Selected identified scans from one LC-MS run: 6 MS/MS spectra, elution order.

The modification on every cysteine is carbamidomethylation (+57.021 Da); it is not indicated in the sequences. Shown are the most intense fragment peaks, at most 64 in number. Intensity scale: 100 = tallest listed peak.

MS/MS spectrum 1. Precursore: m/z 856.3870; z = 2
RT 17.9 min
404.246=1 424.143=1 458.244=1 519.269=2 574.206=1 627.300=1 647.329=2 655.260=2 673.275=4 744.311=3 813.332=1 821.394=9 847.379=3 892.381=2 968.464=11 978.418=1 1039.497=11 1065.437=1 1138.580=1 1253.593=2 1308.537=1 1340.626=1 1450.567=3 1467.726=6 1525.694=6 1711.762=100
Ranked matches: {"GEGQSDVAFSSGADASVK": "99%"}
Fragment matches: 1711.762: parent, 1039.497: y11, 968.464: y10, 821.394: y9, 1525.694: y16, 673.275: b7, 847.379: parent-H2O 2+, 744.311: b8, 655.260: b7-H2O, 519.269: y5, 1253.593: y13, 647.329: y7, 627.300: y13 2+, 1065.437: b11, 1138.580: y12, 574.206: b6, 1308.537: b14, 978.418: b10, 1340.626: y14, 404.246: y4

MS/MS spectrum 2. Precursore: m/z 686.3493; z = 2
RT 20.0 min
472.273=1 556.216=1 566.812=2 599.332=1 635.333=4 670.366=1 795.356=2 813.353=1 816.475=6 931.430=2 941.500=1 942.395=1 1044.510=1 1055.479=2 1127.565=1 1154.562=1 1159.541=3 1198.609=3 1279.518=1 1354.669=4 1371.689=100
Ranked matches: {"(-17.03)-QESEVKEELVAK": "90%"}
Fragment matches: 1371.689: parent, 816.475: y7, 1055.479: b9, 942.395: b8, 556.216: b5, 813.353: b7, 670.366: y6-H2O

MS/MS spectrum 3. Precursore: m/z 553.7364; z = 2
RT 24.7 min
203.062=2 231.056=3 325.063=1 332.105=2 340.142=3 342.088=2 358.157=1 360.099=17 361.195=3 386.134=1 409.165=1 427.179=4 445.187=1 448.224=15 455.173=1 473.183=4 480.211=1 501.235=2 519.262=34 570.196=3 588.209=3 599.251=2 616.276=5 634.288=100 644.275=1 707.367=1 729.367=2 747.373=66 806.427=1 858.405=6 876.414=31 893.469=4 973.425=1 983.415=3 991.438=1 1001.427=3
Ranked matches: {"DDELDASWR": "99%"}
Fragment matches: 634.288: y5, 747.373: y6, 519.262: y4, 876.414: y7, 360.099: b3, 448.224: y3, 858.405: y7-H2O, 616.276: y5-H2O, 473.183: b4, 231.056: b2, 588.209: b5, 361.195: y2, 570.196: b5-H2O, 342.088: b3-H2O, 729.367: y6-H2O, 332.105: a3, 203.062: a2, 455.173: b4-H2O, 973.425: y8-H2O, 445.187: a4, 358.157: internal-DEL, 991.438: y8

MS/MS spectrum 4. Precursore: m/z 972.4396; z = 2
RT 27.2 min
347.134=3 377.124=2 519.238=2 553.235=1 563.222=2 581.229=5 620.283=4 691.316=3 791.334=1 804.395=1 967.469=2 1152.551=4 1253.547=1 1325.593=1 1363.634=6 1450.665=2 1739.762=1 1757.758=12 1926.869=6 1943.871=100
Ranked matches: {"SVCFSPNGQYLATGAEDK": "99%"}
Fragment matches: 1757.758: y16, 1363.634: y13, 581.229: b5, 620.283: y6, 1152.551: y11, 691.316: y7, 347.134: b3, 519.238: y5, 967.469: y9, 563.222: b5-H2O, 1450.665: y14, 553.235: a5, 804.395: y8, 1739.762: y16-H2O, 1253.547: b11

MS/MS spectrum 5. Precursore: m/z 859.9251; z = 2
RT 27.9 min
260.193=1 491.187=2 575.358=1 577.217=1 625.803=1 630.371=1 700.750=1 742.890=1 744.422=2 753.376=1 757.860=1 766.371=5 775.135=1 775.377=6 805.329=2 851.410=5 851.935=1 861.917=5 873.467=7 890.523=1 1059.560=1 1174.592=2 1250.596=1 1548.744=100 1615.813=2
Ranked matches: {"AVPNYDSVENGEAIIK": "90%"}
Fragment matches: 1548.744: y14, 873.467: y8, 766.371: y14-NH3 2+, 851.410: parent-NH3 2+, 1174.592: y11, 744.422: y7, 1059.560: y10, 630.371: y6, 260.193: y2

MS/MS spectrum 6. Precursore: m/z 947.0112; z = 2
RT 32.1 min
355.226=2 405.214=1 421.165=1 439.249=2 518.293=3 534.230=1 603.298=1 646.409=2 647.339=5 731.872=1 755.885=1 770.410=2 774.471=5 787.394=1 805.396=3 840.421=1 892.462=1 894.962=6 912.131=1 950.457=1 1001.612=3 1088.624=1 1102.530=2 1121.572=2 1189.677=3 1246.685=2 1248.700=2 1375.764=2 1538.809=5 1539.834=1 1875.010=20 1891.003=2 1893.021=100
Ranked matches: {"IGAIYEGTSNIQLTTIAK": "90%"}
Fragment matches: 1893.021: parent, 1538.809: y14, 774.471: y7, 647.339: b6, 1001.612: y9, 1189.677: y11, 805.396: b8, 518.293: b5, 1375.764: y13, 646.409: y6, 1246.685: y12, 1102.530: b11-NH3, 1088.624: y10, 787.394: b8-H2O

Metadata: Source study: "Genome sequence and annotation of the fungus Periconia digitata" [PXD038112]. Sample: Periconia digitata. Sample conditions: strain: Y3 (CNCM I-4278); material: mycelium. Peptides were generated by digestion with trypsin. Acquired on timsTOF Pro.